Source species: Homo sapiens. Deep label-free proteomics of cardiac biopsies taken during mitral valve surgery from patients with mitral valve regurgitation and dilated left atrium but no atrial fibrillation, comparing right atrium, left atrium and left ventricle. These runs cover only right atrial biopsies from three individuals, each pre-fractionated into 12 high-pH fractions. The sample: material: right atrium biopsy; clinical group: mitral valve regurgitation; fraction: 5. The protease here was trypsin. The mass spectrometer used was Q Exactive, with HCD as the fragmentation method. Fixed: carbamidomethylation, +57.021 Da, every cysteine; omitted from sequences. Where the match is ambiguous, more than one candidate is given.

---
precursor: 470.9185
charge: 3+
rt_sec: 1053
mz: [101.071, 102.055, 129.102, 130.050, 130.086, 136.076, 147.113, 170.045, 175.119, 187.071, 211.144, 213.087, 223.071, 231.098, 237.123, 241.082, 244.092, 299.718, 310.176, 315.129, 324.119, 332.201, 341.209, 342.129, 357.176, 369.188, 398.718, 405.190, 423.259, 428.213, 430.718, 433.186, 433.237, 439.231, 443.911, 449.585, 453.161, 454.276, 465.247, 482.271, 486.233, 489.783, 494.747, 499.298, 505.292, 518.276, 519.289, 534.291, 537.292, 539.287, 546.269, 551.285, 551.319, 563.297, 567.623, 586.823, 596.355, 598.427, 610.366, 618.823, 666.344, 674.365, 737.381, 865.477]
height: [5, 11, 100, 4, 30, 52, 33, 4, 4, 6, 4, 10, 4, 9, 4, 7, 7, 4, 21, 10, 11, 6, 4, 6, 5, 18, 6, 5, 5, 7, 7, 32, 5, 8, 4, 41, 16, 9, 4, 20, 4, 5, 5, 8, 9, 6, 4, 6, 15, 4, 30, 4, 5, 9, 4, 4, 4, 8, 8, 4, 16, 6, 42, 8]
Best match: RM[+15.9949]ELKADQLYK [99%]
PTMs: oxidation on M2
Precursor mass error: -0.0 ppm
Share of listed intensity explained: 75%
Cleavages seen: 8 of 10
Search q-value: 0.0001
Precursor neutral mass: 1409.734 Da
Order taken from the database: R1-E3
Interpreted peaks: 101.071 (Q immonium) | 102.055 (E immonium) | 129.102 (y1-H2O) | 130.086 (y1-NH3) | 136.076 (Y immonium) | 147.113 (y1) | 187.071 (int AD) | 244.092 (int DQ) | 310.176 (y2) | 315.129 (int ADQ) | 357.176 (int DQL) | 369.188 (b3-CH4SO) | 405.190 (a3) | 423.259 (y3) | 428.213 (int ADQL) | 430.718 (b7^2) | 433.186 (b3) | 433.237 (y7^2) | 449.585 (precursor-CH4SO^3) | 465.247 (precursor-NH3^3) | 482.271 (b4-CH4SO) | 486.233 (b8-NH3^2) | 489.783 (y8^2) | 494.747 (b8^2) | 518.276 (a4) | 534.291 (y4-NH3) | 546.269 (b4) | 551.285 (b9^2) | 551.319 (y4) | 610.366 (b5-CH4SO) | 618.823 (y10-H2O^2) | 666.344 (y5) | 674.365 (b5) | 737.381 (y6) | 865.477 (y7)